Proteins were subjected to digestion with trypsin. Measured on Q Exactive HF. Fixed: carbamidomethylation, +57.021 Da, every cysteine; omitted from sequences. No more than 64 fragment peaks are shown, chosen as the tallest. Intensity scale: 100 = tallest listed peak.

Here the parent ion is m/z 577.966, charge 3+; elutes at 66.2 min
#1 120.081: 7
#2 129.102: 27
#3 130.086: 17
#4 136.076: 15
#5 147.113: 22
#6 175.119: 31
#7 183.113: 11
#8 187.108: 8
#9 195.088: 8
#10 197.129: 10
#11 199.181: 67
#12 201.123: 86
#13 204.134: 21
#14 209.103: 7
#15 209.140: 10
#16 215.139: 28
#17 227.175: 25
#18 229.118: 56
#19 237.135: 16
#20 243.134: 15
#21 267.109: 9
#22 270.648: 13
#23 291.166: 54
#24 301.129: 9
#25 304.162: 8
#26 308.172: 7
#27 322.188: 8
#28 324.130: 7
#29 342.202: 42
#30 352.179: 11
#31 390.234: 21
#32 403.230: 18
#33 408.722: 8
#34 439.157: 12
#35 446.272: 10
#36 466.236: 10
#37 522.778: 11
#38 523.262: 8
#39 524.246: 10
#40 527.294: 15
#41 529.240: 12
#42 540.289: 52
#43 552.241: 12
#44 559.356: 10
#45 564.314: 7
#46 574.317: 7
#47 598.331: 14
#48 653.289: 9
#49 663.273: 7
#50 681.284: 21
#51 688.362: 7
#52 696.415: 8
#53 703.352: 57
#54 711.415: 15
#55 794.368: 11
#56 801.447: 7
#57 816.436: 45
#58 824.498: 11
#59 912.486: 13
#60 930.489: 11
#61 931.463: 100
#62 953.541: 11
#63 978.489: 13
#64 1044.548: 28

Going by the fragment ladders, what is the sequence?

The neutral mass calculated from the precursor m/z 577.966 and charge 3+ is 1730.876 Da.

y fragments, read from the C-terminus, starting with one water and one proton (19.018):
y1 147.113: +128.095 = K
y2 204.134: +57.021 = G
y3 291.166: +87.032 = S
y4 390.234: +99.068 = V
y5 527.294: +137.060 = H
y6 598.331: +71.037 = A
y7 711.415: +113.084 = L/I
y8 824.498: +113.083 = L/I
y9 953.541: +129.043 = E
Beyond the last y ion, up to the whole peptide (MH+): 778.34 = an open gap

From the N-terminus, the b series, with one proton (1.007) as its origin:
b2 229.118: +228.111 = perhaps D + L/I, or E + V, or M + P (order unknown)
b3 342.202: +113.084 = L/I

Between the cleavages of b 342.202 and y 953.541, by the precursor mass: 437.15 = an open gap

These steps get as far as {228.111}L{437.15}ELLAHVSGK, leaving the gaps open. Any L could be I.

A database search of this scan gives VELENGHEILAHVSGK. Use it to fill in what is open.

228.111 = VE (calculated 228.111)
437.15 = ENGH (calculated 437.166)
Whole peptide: calculated 1730.895 Da, measured 1730.876.

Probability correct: 90%
Explained peaks: 147.113 -> y1; 204.134 -> y2; 291.166 -> y3; 390.234 -> y4; 527.294 -> y5; 598.331 -> y6; 711.415 -> y7; 824.498 -> y8; 953.541 -> y9; 574.317 -> y11++; 229.118 -> b2; 342.202 -> b3; 129.102 -> y1-H2O; 130.086 -> y1-NH3; 187.108 -> y2-NH3; 201.123 -> a2; 308.172 -> int. AHV; 322.188 -> int. LAH; 324.130 -> int. GHE